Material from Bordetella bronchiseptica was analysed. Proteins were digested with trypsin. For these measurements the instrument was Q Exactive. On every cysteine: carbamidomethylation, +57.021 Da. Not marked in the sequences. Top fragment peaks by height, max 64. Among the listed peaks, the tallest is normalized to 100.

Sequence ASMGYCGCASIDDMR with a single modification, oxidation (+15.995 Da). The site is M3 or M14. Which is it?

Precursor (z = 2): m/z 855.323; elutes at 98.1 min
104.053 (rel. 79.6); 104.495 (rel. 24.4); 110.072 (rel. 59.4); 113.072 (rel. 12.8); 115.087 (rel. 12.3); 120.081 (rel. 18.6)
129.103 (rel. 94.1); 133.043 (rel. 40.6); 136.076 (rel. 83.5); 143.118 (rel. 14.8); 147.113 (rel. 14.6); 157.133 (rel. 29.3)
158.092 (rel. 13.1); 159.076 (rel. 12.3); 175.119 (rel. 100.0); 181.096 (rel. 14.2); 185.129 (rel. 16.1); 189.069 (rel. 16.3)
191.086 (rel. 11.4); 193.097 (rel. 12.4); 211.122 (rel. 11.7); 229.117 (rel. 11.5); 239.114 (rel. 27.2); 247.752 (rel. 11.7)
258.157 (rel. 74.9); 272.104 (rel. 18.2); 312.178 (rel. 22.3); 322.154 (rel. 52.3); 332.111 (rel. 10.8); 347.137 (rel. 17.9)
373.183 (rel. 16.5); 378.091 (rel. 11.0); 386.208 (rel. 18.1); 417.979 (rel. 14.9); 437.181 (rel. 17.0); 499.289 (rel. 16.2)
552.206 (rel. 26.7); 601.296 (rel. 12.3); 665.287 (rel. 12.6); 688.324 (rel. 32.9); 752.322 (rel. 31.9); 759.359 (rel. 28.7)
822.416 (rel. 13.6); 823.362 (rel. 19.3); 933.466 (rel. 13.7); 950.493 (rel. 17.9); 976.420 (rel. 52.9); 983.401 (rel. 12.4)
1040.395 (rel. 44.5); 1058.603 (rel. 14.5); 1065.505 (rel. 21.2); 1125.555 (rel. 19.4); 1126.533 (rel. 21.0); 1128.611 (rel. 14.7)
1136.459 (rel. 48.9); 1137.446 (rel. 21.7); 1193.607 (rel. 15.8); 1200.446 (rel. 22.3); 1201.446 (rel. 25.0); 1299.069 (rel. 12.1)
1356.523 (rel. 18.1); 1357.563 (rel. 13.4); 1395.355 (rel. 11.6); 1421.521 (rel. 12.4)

The site is M14, that is, ASMGYCGCASIDDM[Oxidation]R. Putting the modification on M14 matches y2 at 322.154, y6 at 752.322 and y9 at 1040.395; putting it on M3 does not.

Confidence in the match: 99%
Annotated peaks: y1 = 175.12 | y2 = 322.15 | y3 = 437.18 | y4 = 552.21 | y5 = 665.29 | y6 = 752.32 | y7 = 823.36 | y8 = 983.40 | y9 = 1040.40 | y10 = 1200.45 | b2 = 159.08 | b4 = 347.14 | y1-NH3 = 158.09 | y2-CH4SO = 258.16 | y3-CH4SO = 373.18 | y5-CH4SO = 601.30 | y6-CH4SO = 688.32 | y7-CH4SO = 759.36 | y9-CH4SO = 976.42 | y12-CH4SO = 1356.52 | b3-H2O = 272.10 | internal CGC = 378.09 | imm. M = 104.05 | imm. C(cam) = 133.04 | imm. Y = 136.08 | y10 13C = 1201.45